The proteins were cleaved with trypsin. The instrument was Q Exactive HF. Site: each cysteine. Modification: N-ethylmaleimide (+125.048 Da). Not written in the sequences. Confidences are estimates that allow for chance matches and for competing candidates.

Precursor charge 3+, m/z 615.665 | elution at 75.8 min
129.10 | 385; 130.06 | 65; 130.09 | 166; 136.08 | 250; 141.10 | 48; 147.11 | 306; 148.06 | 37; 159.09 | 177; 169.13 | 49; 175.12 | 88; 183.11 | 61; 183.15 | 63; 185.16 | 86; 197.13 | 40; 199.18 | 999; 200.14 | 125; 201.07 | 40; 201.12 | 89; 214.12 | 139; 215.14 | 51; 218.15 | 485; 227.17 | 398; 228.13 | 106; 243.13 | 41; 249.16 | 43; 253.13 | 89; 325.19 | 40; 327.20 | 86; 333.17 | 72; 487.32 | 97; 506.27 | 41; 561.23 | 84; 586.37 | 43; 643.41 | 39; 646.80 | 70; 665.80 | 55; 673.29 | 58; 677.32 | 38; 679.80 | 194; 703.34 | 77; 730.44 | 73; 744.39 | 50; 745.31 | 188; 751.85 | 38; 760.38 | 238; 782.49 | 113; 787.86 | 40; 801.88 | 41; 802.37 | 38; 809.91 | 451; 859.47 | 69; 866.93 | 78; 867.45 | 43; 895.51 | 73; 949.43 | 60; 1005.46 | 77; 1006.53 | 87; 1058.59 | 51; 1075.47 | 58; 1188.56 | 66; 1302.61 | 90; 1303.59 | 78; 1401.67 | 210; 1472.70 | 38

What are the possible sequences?
1. LIVNLMRPLAYCDAK (high, 99%)

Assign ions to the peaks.
129.10 -> y1-H2O; 130.09 -> y1-NH3; 136.08 -> imm. Y; 147.11 -> y1; 199.18 -> a2; 200.14 -> y2-H2O; 201.12 -> y2-NH3; 214.12 -> internal-VN; 218.15 -> y2; 227.17 -> b2; 228.13 -> internal-NL; 327.20 -> internal-IVN; 333.17 -> y3; 561.23 -> y4; 646.80 -> y10++; 703.34 -> y11++; 751.85 -> y12-NH3++; 760.38 -> y12++; 809.91 -> y13++; 1005.46 -> y8